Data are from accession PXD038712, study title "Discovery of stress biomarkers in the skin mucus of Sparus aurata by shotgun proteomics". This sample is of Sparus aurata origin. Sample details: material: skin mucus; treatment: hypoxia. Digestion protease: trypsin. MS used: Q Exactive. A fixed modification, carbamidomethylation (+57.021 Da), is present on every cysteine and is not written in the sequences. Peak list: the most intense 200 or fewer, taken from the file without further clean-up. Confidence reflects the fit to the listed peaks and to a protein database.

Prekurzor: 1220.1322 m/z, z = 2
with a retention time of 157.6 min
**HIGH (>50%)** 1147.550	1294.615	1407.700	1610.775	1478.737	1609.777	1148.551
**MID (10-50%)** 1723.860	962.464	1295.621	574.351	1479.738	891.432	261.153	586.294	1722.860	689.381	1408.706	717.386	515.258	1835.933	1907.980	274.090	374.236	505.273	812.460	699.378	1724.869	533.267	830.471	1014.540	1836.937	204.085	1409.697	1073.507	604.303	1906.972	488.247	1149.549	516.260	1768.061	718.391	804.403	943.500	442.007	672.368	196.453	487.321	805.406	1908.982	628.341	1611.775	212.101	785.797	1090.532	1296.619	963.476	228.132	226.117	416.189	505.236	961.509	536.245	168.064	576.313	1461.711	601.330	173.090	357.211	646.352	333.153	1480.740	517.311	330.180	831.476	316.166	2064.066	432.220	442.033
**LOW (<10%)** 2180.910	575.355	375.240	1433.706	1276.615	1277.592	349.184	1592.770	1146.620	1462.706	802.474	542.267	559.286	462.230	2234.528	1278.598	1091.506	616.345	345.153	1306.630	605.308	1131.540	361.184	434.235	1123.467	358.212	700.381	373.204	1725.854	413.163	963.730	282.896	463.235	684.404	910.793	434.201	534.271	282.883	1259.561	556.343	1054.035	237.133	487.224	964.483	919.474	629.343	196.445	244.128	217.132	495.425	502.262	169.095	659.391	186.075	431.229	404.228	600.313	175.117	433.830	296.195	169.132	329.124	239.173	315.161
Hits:
#1 ATGFGVALLMALFGQASDDSLLNK 99%
Modifications: none | Precursor mass error: -0.7 ppm | Intensity explained: 72% | Bonds covered: 19 of 23 | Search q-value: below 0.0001 | Species: Sparus aurata | Precursor neutral mass: 2438.250 Da | Stretches of unproven order: A1-T2, G3-G5, N23-K24
Peak assignments: y2 = 261.153, y3 = 374.236, y4 = 487.321, y5 = 574.351, y6 = 689.381, y7 = 804.403, y8 = 891.432, y9 = 962.464, y10 = 1090.532, y11 = 1147.550, y12 = 1294.615, y13 = 1407.700, y14 = 1478.737, y15 = 1609.777, y16 = 1722.860, y17 = 1835.933, y18 = 1906.972, b2 = 173.090, b5 = 434.201, b6 = 533.267, b7 = 604.303, b8 = 717.386, b9 = 830.471, b10 = 961.509, y2-17 = 244.128, y3-17 = 357.211, y5-18 = 556.343, y10-17 = 1073.507, y12-18 = 1276.615, y12-17 = 1277.592, y14-17 = 1461.711, b3-18 = 212.101, b5-18 = 416.189, b6-18 = 515.258, b7-18 = 586.294, b8-18 = 699.378, b9-18 = 812.460, b10-18 = 943.500, b11-18 = 1014.540, a6 = 505.273, a7 = 576.313, a9 = 802.474, int(LN) = 228.132, int(LMA) = 316.166, int(FGQ) = 333.153, int(LLM) = 358.212, int(GFGV) = 361.184, int(MALF) = 463.235, y3 13C = 375.240, b6-18 13C = 516.260, b6 13C = 534.271, y5 13C = 575.355, b7 13C = 605.308, b8-18 13C = 700.381, b8 13C = 718.391, y7 13C = 805.406, b9 13C = 831.476, y11 13C = 1148.551, y11 13C2 = 1149.549, y12-17 13C = 1278.598, y12 13C = 1295.621, y12 13C2 = 1296.619, y13 13C = 1408.706, y14-17 13C = 1462.706, y14 13C = 1479.738, y14 13C2 = 1480.740, y15 13C = 1610.775, y15 13C2 = 1611.775, y16 13C = 1723.860, y16 13C2 = 1724.869, y17 13C = 1836.937, y18 13C = 1907.980, y18 13C2 = 1908.982